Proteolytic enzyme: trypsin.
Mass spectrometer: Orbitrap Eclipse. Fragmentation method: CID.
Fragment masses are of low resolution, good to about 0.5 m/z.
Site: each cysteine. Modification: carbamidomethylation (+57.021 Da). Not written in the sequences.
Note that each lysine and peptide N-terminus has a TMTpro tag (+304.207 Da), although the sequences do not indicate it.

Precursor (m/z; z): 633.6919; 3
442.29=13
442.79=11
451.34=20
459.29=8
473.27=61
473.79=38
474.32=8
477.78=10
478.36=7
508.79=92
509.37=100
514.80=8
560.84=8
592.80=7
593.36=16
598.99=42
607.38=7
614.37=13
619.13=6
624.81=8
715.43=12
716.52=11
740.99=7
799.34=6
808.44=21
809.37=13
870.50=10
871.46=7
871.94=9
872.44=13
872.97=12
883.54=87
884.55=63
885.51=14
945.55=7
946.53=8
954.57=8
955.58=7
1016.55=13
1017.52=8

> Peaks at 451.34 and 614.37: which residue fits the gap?
The distance between the peaks is 163.03, which fits the residue mass of tyrosine (Y), 163.06.

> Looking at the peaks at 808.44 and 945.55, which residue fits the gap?
Between the peaks lies a gap of 137.11, matching histidine (H), for which the residue mass is 137.06.

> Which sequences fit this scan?
DIGAFHAPATYK
Est. probability: 99%

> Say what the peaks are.
- 442.29: y5++
- 451.34: y1
- 473.27: b6++
- 477.78: y6++
- 508.79: b7++
- 592.80: b9++
- 614.37: y2
- 715.43: y3
- 808.44: b5
- 809.37: b5 M+1
- 883.54: y5
- 884.55: y5 M+1
- 945.55: b6
- 954.57: y6
- 1016.55: b7
- 1017.52: b7 M+1

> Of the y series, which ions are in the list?
y1, y2, y3, y5 and y6.